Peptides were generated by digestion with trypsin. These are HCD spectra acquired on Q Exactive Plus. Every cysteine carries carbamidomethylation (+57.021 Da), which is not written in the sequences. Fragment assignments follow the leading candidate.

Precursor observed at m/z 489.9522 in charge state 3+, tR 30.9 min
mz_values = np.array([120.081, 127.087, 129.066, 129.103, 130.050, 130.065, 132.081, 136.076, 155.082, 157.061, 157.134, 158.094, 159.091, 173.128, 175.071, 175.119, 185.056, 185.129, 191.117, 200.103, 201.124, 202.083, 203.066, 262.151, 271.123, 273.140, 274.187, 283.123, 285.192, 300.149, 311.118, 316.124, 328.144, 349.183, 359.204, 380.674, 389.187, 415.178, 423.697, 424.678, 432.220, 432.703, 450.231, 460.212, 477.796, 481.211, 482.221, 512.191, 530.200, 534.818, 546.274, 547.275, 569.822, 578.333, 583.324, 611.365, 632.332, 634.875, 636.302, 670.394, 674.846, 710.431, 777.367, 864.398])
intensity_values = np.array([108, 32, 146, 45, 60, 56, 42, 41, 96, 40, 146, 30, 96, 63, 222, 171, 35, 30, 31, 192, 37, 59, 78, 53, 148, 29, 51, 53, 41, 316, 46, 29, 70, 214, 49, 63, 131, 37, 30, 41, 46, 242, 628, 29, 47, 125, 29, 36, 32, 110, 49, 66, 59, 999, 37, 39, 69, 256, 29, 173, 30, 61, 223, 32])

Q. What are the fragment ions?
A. 175.119 [y1 +R]; 262.151 [y2 +S]; 359.204 [y3 +P]; 477.796 [y8++]; 534.818 [y9++ +N]; 578.333 [y10++ +S]; 634.875 [y11++ +I]; 670.394 [y12++ +A]; 129.066 [b2 +GA]; 200.103 [b3 +A]; 158.094 [y1-NH3]; 611.365 [y5-NH3]; 710.431 [y6-NH3]; 569.822 [y10-NH3++]; 316.124 [internal SNN]

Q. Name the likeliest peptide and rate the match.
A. GAAISNNIVIRPSR
Probability correct: 0.99